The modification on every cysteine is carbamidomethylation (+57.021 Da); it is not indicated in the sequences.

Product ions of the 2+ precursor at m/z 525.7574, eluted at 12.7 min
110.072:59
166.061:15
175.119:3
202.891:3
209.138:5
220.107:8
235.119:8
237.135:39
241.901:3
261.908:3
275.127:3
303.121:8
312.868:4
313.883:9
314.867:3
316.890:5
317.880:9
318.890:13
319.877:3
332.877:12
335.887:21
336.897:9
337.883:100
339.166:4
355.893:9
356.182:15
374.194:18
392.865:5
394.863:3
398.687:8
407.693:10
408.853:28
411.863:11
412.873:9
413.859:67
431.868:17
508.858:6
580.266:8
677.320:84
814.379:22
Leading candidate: VHHPSSSGSR (90%)
Modified residues: none | Calculated mass: 1049.5003 Da | Precursor error: -0.0 ppm | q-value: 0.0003
Peak identities:
  175.119 y1
  580.266 y6
  677.320 y7
  339.166 y7++
  814.379 y8
  407.693 y8++
  237.135 b2
  374.194 b3
  398.687 y8-H2O++
  356.182 b3-H2O
  209.138 a2
  235.119 int(HP)
  275.127 int(HH)
  110.072 immonium H

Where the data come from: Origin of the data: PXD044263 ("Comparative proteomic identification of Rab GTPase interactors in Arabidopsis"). This one is from Arabidopsis thaliana. Sample details: strain: Col-0; material: roots; treatment: naphthyl acetic acid; dose: 5 µM; time: 3 days after treatment (17 days growth); medium: 0.3x Murashige and Skoog, 1% sucrose, liquid; extract: anti-GFP co-immunoprecipitation of crosslinked microsomes. Digested with trypsin. Instrument used: Q Exactive.